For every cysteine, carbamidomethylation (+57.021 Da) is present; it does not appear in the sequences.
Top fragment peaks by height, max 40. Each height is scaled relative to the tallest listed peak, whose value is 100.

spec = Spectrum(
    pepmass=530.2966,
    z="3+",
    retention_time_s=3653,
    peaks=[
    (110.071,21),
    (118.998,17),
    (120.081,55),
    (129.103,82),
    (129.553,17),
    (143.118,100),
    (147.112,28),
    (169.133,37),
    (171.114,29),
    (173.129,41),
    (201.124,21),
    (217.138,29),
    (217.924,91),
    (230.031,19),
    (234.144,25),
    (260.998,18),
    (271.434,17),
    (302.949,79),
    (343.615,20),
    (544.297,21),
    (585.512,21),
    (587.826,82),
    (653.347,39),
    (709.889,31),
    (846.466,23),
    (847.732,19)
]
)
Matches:
* GLLMSLQNQLKESK, probability 0.90
Modified residues: none
Monoisotopic mass: 1587.8654 Da
Explained intensity: 45%
Backbone bonds with an ion: 6 of 13
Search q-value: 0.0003
Protein: Centrosomal protein of 70 kDa (CEP70, Q8NHQ1)
Protein positions: 257-270
Assigned peaks: 143.12 a(2); 129.10 y(1)-H2O; 587.83 y(10)²⁺; 653.35 y(11)²⁺; 709.89 y(12)²⁺; 171.11 b(2); 147.11 y(1); 234.14 y(2); 846.47 y(7)

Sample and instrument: The sample under study is from Homo sapiens. Experimental condition: strain: HEK293; material: cells; extract: FLAG immunoprecipitation. Proteins were proteolysed with trypsin. Setup: Q Exactive HF, HCD.